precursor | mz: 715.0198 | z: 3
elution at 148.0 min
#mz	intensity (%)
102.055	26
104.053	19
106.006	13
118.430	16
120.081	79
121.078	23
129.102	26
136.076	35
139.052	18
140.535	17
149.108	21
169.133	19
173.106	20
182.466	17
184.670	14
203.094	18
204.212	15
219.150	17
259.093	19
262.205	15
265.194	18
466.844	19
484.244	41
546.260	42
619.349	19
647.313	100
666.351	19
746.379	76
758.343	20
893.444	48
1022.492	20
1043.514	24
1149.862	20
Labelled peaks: 546.260 = y4; 647.313 = y5 +T; 746.379 = y6 +V; 893.444 = y7 +F; 1022.492 = y8 +E; 619.349 = b5; 259.093 = int(EE); 102.055 = immonium E; 104.053 = immonium M; 120.081 = immonium F; 136.076 = immonium Y
Proposed sequence: VKDYLLMEEEFVTNQER
Match confidence: 90%
Modified residues: none
Chemical formula: C94H147N23O32S
Monoisotopic mass: 2142.0303 Da
Intensity explained: 53%
Cleavages seen: 6 of 16
Precursor neutral mass: 2142.038 Da

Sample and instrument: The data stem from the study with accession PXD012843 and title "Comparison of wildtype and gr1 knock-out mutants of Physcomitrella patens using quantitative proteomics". Sample species: Physcomitrium patens. 15N metabolic labelling of protonema, mill homogenisation, SDS extraction, FASP tryptic digestion; nanoLC C18 50 cm gradient on Q Exactive Plus, positive mode, top-12 HCD data-dependent acquisition. Conditions of this sample: material: protonema; treatment: high light; time: 1 h; mixed genotypes: wild type background (plastid roGFP2 sensor line) and gr1 knockout. Peptides were generated by digestion with trypsin. Precursor fragmentation: HCD.